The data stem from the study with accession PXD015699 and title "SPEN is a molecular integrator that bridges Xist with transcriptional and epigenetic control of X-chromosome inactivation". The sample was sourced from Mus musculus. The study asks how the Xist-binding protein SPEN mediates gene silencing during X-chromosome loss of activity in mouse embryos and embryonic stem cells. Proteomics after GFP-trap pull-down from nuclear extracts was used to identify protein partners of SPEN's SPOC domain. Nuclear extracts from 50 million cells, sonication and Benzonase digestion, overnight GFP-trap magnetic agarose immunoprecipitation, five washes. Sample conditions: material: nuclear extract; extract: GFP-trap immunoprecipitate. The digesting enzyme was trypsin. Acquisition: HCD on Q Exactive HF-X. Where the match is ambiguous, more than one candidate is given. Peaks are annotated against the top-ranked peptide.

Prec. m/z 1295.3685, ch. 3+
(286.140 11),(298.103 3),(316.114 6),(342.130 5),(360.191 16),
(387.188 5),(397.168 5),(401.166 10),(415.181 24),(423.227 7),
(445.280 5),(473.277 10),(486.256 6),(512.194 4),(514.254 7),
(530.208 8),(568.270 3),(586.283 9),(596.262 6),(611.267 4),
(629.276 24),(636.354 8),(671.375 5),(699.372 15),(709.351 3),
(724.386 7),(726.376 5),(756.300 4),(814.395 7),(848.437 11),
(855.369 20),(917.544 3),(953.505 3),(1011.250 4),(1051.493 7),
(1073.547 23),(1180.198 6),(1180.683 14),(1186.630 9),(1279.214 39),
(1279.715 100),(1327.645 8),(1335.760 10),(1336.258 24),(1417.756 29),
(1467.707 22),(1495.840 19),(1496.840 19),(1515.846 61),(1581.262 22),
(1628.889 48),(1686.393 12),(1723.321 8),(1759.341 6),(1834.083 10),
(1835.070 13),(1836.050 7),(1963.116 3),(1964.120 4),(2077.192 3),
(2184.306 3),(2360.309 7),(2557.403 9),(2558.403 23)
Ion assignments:
1279.715 y24++ isotope
1279.214 y24++
629.276 b6
415.181 b4
1336.258 y25++ isotope
1073.547 y10
855.369 b8
1496.840 y14 isotope
1495.840 y14
360.191 internal PVY
699.372 internal PEPVYI
286.140 b3
848.437 y8
473.277 internal PVYI
1335.760 y25++
1834.083 y17
401.166 internal GEVD
1186.630 y11
586.283 internal PEPVY
1327.645 b12
636.354 y6
514.254 b5
423.227 internal PEPV
1051.493 b10
316.114 internal EGE
486.256 a5
387.188 a4
397.168 b4-H2O
342.130 internal DPE
671.375 internal PVYIPT
1964.120 y18 isotope
611.267 b6-H2O
1963.116 y18
917.544 y17++
298.103 internal EGE-H2O
Peptide candidates:
1. VEGEVDPEPVYIPTPSVIEPIKPLVLPQPDLSSTTK 90%
Molecular formula: C178H287N39O57
Monoisotopic mass: 3883.0758 Da
Share of listed intensity explained: 58%
Species: Mus musculus
Order not fixed by the main ion series: V1-G3, P7-E8, P9-V10, P13-I18, P20-K22, P23-V25, P27-Q28, P29-D30, L31-K36